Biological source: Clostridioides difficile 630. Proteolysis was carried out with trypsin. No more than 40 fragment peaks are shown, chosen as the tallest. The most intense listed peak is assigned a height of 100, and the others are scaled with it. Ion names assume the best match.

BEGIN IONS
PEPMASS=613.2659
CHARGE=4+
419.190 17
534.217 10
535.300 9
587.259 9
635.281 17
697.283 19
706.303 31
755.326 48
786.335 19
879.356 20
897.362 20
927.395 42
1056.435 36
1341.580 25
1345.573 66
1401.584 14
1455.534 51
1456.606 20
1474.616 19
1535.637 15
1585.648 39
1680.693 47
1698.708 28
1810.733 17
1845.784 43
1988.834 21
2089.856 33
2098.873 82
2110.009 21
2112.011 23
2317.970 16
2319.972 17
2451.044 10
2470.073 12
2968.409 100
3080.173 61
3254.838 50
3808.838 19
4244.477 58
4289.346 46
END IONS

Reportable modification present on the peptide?
Negative.

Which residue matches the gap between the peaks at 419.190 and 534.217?
The difference is 115.027, which corresponds to aspartate (D), residue mass 115.027.

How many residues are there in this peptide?
A total of 18 residues.

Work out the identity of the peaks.
419.190 -> y3+ +EDR | 534.217 -> y4+ +D | 697.283 -> y5+ +Y | 897.362 -> y7+ +EA | 1345.573 -> y10+ +YER | 1474.616 -> y11+ +E | 587.259 -> y13+++ +RE | 1988.834 -> y15+ +ND | 706.303 -> y16+++ +Q | 755.326 -> y17+++ +F | 879.356 -> y7-H2O+ | 1456.606 -> y11-H2O+ | 1585.648 -> y12-H2O+ | 2098.873 -> y16-H2O+

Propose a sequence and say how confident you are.
WFQNDREEYEREAYDEDR [0.99]